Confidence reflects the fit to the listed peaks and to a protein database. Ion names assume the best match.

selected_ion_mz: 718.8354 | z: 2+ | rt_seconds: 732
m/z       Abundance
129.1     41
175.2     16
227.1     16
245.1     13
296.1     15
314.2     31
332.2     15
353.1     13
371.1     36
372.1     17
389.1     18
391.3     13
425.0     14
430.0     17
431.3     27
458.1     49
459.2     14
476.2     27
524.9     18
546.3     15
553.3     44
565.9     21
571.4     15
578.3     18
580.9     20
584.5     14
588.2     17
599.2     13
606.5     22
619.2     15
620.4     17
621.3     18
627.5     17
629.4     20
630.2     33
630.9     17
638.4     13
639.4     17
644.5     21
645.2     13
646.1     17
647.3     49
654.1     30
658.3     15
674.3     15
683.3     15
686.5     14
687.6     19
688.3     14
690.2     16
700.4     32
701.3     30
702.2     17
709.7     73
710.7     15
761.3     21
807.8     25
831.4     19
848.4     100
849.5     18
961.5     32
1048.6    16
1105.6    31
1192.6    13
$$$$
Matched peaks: {"y3": 431.3, "y4": 546.3, "y5": 647.3, "y6": 761.3, "y7": 848.4, "y8": 961.5, "y9": 1048.6, "y9^2+": 524.9, "y10": 1105.6, "y10^2+": 553.3, "y11": 1192.6, "b2": 245.1, "b3": 332.2, "b4": 389.1, "b5": 476.2, "y1-H2O": 129.1, "y5-H2O": 629.4, "y7-NH3": 831.4, "b2-H2O": 227.1, "b3-H2O": 314.2, "b4-H2O": 371.1, "b5-H2O": 458.1, "b7-H2O": 658.3, "prec-H2O^2+": 709.7, "b5-H2O 13C": 459.2, "y7 13C": 849.5}
Ranking:
#1 (fo)-DTSGSISNTDRQK (85%)
Mods: formylation on the N-terminus
Monoisotopic mass: 1435.6539 Da
Precursor mass error: +1.6 ppm
Intensity explained: 53%
Observed mass: 1435.656 Da

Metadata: The sample comes from Sus scrofa domesticus. Recorded for this sample: strain: Duroc; material: seminal plasma extracellular vesicles; method: nano-LC C18, Orbitrap Fusion Lumos, positive mode, data-dependent acquisition. The digest was prepared with trypsin. Fragmentation technique: HCD. Low-resolution MS/MS; allow 0.5 m/z on fragment masses.